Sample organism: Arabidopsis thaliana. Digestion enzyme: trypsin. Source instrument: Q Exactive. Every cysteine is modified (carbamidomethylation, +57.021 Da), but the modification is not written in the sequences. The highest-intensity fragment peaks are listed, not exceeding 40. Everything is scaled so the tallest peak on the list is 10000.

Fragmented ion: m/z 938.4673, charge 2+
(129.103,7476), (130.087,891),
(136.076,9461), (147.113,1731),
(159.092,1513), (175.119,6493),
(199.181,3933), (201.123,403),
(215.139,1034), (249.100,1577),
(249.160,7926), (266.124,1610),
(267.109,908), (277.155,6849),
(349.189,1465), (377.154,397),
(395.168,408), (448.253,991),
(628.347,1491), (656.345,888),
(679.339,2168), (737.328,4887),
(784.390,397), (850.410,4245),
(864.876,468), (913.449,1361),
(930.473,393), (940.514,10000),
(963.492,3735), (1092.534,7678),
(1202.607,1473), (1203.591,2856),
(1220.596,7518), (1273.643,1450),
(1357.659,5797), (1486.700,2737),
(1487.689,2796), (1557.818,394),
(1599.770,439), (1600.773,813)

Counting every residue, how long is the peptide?
The peptide has 15 residues.

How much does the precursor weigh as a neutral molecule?
1874.920 Da = 2 × (m/z − 1.00728).

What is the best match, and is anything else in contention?
YIIEHQELICEVSSR
Conf.: confident

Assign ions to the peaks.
[(175.12, "y1"), (349.19, "y3"), (448.25, "y4"), (737.33, "y6"), (850.41, "y7"), (963.49, "y8"), (1092.53, "y9"), (1220.60, "y10"), (1357.66, "y11"), (679.34, "y11++"), (1486.70, "y12"), (1599.77, "y13"), (277.16, "b2"), (656.35, "b5"), (784.39, "b6"), (913.45, "b7"), (1202.61, "y10-H2O"), (1203.59, "y10-NH3"), (249.16, "a2"), (628.35, "a5"), (249.10, "internal EH-H2O"), (266.12, "internal HQ"), (267.11, "internal EH"), (395.17, "internal EHQ"), (136.08, "Y immonium"), (1600.77, "y13 isotope")]

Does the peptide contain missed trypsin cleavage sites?
No missed sites.

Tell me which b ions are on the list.
b2, b5, b6 and b7.